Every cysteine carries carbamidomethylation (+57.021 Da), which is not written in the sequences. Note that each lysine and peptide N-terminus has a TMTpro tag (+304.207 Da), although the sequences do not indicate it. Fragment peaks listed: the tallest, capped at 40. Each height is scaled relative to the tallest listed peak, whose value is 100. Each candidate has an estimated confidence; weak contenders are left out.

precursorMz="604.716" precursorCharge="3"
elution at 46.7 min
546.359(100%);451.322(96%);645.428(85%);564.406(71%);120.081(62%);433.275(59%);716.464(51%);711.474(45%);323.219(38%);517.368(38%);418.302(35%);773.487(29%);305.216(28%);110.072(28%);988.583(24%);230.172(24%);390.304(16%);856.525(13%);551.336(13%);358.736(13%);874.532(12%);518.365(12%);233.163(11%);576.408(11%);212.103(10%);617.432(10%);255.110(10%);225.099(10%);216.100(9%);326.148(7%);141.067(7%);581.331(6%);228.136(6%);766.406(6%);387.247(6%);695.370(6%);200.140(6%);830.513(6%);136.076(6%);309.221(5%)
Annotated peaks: 451.322 = y1 +K, 564.406 = y2 +I, 711.474 = y3 +F, 433.275 = b1 +Q, 546.359 = b2 +I, 645.428 = b3 +V, 716.464 = b4 +A, 773.487 = b5 +G, 874.532 = b6 +T, 988.583 = b7 +N, 856.525 = b6-H2O, 518.365 = a2, 617.432 = a3, 200.140 = internal NL-CO, 216.100 = internal TN, 228.136 = internal NL, 120.081 = imm. F, 305.216 = intact tag
Proposed peptide: QIVAGTNLFIK
Reliability: 0.99
Calculated mass: 1811.1166 Da | Explained intensity: 70% | Observed mass: 1811.126 Da

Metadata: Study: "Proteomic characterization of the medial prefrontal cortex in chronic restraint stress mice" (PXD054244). The sample was obtained from Mus musculus. Sample conditions: material: medial prefrontal cortex. Proteins were subjected to digestion with trypsin. The mass spectrometer was Orbitrap Fusion Lumos.